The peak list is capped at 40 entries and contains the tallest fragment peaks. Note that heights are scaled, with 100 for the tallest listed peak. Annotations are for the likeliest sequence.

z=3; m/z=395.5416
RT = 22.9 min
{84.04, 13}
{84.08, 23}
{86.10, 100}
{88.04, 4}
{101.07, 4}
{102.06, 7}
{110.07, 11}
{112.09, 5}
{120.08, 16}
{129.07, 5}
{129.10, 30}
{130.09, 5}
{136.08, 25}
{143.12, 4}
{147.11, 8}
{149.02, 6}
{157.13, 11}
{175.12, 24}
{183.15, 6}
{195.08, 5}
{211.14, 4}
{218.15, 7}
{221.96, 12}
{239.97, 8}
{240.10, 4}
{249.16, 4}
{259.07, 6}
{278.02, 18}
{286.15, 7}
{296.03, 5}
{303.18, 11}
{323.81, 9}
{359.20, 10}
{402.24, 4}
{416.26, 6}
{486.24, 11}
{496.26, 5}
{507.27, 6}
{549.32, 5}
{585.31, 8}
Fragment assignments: 175.12 (y1), 486.24 (y4), 585.31 (y5), 259.07 (b2-H2O), 102.06 (a1), 84.04 (imm E-H2O), 86.10 (imm L/I), 110.07 (imm H), 112.09 (imm R-NH3)
Best hit: EM[+15.9949]LPLVSSHR (90%)
Modifications: oxidation on M2 | Chemical formula: C50H85N15O16S | Calculated monoisotopic mass: 1183.6019 Da | Explained intensity: 40% | Measured neutral mass: 1183.603 Da | Residues the ladder does not order: E1-L5, S7-H9

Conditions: The proteins underwent trypsin digestion. Note that fragmentation was by HCD.